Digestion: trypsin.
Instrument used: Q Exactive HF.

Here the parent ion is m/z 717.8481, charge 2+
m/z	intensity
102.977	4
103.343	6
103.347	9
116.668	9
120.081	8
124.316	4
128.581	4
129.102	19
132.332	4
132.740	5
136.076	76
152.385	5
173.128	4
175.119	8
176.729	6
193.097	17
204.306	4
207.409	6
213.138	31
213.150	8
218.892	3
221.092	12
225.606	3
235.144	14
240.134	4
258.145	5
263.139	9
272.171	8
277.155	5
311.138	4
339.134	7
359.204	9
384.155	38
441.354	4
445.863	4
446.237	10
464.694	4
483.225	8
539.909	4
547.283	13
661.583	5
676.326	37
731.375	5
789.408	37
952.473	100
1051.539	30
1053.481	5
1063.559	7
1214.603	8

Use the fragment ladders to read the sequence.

Precursor: m/z 717.8481; charge: 2+; neutral mass: 1433.682 Da.

Reading the y ions from the C-terminus, with water plus a proton (19.018) as the start:
y1 175.119: +156.101 = R
y2 272.171: +97.052 = P
y3 359.204: +87.033 = S
y4 446.237: +87.033 = S
y5 547.283: +101.046 = T
y6 676.326: +129.043 = E
y7 789.408: +113.082 = L/I
y8 952.473: +163.065 = Y
y9 1051.539: +99.066 = V
y10 1214.603: +163.064 = Y
From: last y ion; to: whole peptide (MH+); difference: 220.09 = a mass that would fit G + Y

b series from the N-terminal end, starting value H+ (1.007):
b2 221.092: +220.085 = a mass that would fit G + Y
b3 384.155: +163.063 = Y
b4 483.225: +99.070 = V

Sequence with mass gaps: (220.085 Da)YVYLETSSPR. L = Leu or Ile.

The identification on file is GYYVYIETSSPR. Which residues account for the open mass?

220.085 = GY (calculated 220.085)
The peptide's calculated mass is 1433.683 Da.

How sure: firm
Annotated peaks: immonium Y 136.076, y1 175.119, a2 193.097, b2 221.092, int. YV-CO 235.144, int. YV 263.139, y2 272.171, int. YI 277.155, y3 359.204, b3 384.155, y4 446.237, b4 483.225, y5 547.283, y6 676.326, y7 789.408, y8 952.473, y9 1051.539, y10 1214.603